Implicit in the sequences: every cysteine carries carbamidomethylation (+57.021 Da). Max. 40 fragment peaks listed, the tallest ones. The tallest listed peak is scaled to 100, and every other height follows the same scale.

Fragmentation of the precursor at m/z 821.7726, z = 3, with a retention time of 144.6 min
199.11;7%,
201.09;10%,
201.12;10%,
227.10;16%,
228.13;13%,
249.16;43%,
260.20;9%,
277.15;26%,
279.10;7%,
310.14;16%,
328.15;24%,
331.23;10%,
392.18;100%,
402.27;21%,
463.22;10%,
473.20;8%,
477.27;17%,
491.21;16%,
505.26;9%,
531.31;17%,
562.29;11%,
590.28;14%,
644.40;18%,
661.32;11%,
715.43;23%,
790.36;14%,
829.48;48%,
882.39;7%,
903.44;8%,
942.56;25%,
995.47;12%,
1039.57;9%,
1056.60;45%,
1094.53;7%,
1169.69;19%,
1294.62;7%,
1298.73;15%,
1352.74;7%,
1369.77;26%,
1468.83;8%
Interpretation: LYDIPETYVAELNLNALEAALK
Assignment confidence: 0.99
Modified residues: none | Elemental formula: C113H179N25O36 | Theoretical neutral mass: 2462.2945 Da | Matched intensity: 92% | Backbone bonds with an ion: 16 of 21 | Protein match: Phenylalanine--tRNA ligase beta subunit (pheT, A0AAX1K3I1) | Location: 678-699 | Organism: Streptococcus mutans | Observed mass: 2462.296 Da | Residues the ladder does not order: L1-Y2, P5-Y8, L21-K22
Fragment matches:
internal-PE-CO 199.11
internal-AE 201.09
internal-PE 227.10
internal-LN 228.13
a2 249.16
y2 260.20
b2 277.15
internal-YD 279.10
internal-PET-H2O 310.14
internal-PET 328.15
y3 331.23
b3 392.18
y4 402.27
internal-YVAE 463.22
a4 477.27
internal-PETY 491.21
b4 505.26
y5 531.31
internal-PETYV 590.28
y6 644.40
internal-PETYVA 661.32
y7 715.43
y8 829.48
y9 942.56
b8 995.47
y10-NH3 1039.57
y10 1056.60
b9 1094.53
y11 1169.69
b11 1294.62
y12 1298.73
y13-NH3 1352.74
y13 1369.77
y14 1468.83

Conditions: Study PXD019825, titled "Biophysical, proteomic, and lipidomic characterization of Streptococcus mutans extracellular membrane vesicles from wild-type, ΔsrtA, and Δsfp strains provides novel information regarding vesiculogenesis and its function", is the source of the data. The biological source of the sample is Streptococcus mutans serotype C. Sample conditions: material: cytoplasmic membrane; medium: Terleckyj defined medium; genotype: wild type. Digestion: trypsin. Note that the instrument was Q Exactive HF.